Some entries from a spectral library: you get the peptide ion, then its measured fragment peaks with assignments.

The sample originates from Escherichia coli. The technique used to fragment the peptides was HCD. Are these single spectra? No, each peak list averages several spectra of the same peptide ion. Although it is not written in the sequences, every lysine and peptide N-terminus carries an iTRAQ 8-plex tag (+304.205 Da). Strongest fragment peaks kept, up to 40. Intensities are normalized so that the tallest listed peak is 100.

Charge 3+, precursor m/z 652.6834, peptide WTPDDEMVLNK
102.056 32 immonium E
104.054 89 immonium M
110.073 70
130.066 17
136.077 44
139.088 24
141.094 17
141.104 24
143.102 32
145.102 43
145.111 21
147.110 38
149.118 25
161.112 16
163.099 16
163.113 29
165.119 17
166.103 32
175.121 29
201.185 100
203.185 29
205.192 35
219.195 95
221.196 26
223.203 31
305.212 52 tag ion
323.223 40
328.115 25 internal-PDD
330.152 18
451.319 100 y1
457.161 22 internal-PDDE
491.293 53 b1
548.332 22 y2-NH3
565.361 93 y2
574.329 22 b2-H2O
592.344 60 b2
678.448 63 y3
919.452 32 b5
1048.497 98 b6
1179.536 50 b7
Estimated confidence: firm, 99%

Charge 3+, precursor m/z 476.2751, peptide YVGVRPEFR
110.072 38
129.103 23
136.077 70 immonium Y
139.088 20
143.101 24
145.101 47
147.109 27
149.117 19
153.110 76
157.098 30
158.093 27 y1-NH3
161.112 22
163.099 20
163.112 58
165.119 27
166.103 28
169.135 24
175.120 100 y1
201.184 75
203.185 22
205.192 22
219.195 55
305.211 43 tag ion
305.703 30
322.190 76 y2
323.223 44
373.258 24
376.249 24
414.280 17
418.297 29
440.280 61
442.272 54
468.276 62 b1
508.341 24
528.306 32
532.340 51
548.286 44 y4
553.322 22 b7 2+
624.368 19 b3
843.452 28 y7-NH3
Estimated confidence: firm, 99%